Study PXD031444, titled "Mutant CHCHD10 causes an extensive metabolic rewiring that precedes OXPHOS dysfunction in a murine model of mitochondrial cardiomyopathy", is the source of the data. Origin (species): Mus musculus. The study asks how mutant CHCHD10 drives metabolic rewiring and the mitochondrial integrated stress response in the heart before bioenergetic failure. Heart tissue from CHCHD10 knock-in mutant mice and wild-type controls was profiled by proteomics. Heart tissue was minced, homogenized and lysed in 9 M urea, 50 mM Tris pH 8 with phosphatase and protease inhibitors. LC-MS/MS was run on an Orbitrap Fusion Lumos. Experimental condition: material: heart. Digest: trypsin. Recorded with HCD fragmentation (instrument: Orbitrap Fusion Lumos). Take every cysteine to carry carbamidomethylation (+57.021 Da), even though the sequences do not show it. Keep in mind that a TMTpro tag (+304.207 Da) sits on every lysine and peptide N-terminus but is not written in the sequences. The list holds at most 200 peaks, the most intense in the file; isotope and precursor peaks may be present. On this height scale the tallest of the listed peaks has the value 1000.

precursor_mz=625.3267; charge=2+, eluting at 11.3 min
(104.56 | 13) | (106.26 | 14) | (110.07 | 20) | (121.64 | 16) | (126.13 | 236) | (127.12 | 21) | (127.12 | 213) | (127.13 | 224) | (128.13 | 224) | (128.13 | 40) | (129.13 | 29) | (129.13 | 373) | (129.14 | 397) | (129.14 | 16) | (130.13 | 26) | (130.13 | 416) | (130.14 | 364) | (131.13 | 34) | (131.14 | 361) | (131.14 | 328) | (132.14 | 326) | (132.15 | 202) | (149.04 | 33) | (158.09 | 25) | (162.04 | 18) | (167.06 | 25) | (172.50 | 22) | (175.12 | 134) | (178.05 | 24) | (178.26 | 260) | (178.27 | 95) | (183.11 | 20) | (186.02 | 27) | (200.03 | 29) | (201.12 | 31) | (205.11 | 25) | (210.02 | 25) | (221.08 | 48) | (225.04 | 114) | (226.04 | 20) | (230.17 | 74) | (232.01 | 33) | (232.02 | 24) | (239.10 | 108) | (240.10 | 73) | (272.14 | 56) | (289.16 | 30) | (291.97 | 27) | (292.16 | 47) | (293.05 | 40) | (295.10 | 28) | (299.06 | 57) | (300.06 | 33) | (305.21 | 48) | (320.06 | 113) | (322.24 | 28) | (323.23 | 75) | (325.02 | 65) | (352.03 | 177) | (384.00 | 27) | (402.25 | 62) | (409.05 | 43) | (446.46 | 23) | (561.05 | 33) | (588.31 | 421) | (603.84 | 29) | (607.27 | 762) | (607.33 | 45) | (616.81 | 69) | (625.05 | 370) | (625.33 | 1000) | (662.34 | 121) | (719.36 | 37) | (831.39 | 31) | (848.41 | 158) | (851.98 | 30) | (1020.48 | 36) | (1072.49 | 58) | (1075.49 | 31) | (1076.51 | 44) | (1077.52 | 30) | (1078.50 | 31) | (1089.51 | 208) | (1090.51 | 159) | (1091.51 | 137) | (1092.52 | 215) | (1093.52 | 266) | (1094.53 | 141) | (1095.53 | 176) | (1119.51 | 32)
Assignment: NQDGEINR (confidence 99%)
Monoisotopic mass: 1248.6383 Da
Matched intensity: 55%
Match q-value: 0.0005
Protein: RING finger protein 214 (Rnf214, Q8BFU3)
Position in protein: 332-339
Protein's organism: Mus musculus
Measured neutral mass: 1248.639 Da
Residues whose order the peaks leave open: N1-D3
Assigned peaks: tag reporter (126.13); tag reporter (127.12); tag reporter (127.12); tag reporter (127.13); tag reporter (128.13); tag reporter (128.13); tag reporter (129.13); tag reporter (129.13); tag reporter (129.14); tag reporter (129.14); tag reporter (130.13); tag reporter (130.13); tag reporter (130.14); tag reporter (131.13); tag reporter (131.14); tag reporter (131.14); tag reporter (132.14); tag reporter (132.15); y1-NH3+ (158.09); y1+ (175.12); y2-NH3+ (272.14); y2+ (289.16); whole tag (305.21); y3+ (402.25); y5+ (588.31); precursor-NH3++ (616.81); precursor++ (625.33); b3+ (662.34); b4+ (719.36); b5+ (848.41)